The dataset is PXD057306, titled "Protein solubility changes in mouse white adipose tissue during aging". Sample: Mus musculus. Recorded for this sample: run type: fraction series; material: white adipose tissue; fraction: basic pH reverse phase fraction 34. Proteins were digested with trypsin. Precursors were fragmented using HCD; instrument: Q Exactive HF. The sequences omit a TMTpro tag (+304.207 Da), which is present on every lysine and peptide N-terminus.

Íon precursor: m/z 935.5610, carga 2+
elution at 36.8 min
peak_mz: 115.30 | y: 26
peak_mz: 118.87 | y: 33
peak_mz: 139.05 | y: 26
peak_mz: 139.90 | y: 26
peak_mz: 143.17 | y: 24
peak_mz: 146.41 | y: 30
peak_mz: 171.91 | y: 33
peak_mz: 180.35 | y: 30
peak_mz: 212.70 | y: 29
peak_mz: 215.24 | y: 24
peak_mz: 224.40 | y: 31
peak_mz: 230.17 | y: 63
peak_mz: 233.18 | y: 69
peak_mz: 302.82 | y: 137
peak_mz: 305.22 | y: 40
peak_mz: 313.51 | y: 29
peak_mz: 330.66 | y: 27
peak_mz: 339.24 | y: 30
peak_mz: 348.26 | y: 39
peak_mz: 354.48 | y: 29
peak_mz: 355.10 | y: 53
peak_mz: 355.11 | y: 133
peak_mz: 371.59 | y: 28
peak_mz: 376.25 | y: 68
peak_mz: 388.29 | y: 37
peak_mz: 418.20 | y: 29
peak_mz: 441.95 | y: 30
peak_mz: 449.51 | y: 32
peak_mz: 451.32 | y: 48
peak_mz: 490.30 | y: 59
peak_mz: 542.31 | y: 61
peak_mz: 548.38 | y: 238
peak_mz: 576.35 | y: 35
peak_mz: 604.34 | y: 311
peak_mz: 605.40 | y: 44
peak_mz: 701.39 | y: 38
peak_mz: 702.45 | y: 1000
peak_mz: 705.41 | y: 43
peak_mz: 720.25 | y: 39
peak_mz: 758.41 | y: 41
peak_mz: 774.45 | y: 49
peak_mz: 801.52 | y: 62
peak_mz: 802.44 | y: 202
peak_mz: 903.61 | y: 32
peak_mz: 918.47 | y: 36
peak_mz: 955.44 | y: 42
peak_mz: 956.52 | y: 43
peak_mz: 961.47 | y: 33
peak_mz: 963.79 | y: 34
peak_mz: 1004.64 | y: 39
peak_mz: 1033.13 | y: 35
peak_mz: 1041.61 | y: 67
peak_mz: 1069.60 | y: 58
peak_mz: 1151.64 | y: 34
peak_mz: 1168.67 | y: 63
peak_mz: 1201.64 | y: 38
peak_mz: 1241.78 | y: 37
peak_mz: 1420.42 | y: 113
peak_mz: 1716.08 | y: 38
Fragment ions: 451.32 [y1 +K], 548.38 [y2 +P], 605.40 [y3 +G], 702.45 [y4 +P], 801.52 [y5 +V], 376.25 [b1 +A], 490.30 [b2 +N], 604.34 [b3 +N], 701.39 [b4 +P], 802.44 [b5 +T], 956.52 [b7 +PG], 1069.60 [b8 +L], 1168.67 [b9 +V], 1151.64 [b9-17], 348.26 [a1], 576.35 [a3], 774.45 [a5], 1041.61 [a8], 305.22 [intact tag]
Plausible peptides: {"ANNPTPGLVPGPK": 0.99}
Molecular formula: C72[13C]14H142N18[15N]4O23 | Theoretical neutral mass: 1869.0969 Da | Bonds covered: 11 of 12 | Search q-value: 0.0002